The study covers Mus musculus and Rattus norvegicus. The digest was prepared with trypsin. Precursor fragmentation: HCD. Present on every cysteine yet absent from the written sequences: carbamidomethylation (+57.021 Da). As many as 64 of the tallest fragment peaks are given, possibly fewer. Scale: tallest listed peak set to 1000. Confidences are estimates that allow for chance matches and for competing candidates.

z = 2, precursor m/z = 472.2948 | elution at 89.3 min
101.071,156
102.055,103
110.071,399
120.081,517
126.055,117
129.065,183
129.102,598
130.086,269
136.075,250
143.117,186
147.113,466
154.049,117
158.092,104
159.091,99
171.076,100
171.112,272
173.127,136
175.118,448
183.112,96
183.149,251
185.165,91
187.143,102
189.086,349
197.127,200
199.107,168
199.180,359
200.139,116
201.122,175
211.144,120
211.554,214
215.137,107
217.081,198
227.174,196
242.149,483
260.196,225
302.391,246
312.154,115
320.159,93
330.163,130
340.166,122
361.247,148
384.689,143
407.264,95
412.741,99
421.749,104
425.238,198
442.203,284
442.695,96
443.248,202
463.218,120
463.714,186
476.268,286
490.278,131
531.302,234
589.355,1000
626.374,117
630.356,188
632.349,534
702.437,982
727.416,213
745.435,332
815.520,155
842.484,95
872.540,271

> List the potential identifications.
AGLLLDTIK (confident, 99%)

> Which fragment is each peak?
| m/z | ion |
|---|---|
| 147.113 | y1 |
| 260.196 | y2 |
| 361.247 | y3 |
| 476.268 | y4 |
| 589.355 | y5 |
| 702.437 | y6 |
| 815.520 | y7 |
| 872.540 | y8 |
| 129.065 | b2 |
| 242.149 | b3 |
| 129.102 | y1-H2O |
| 130.086 | y1-NH3 |
| 101.071 | a2 |
| 312.154 | internal LDT-H2O |
| 330.163 | internal LDT |
| 443.248 | internal LLDT |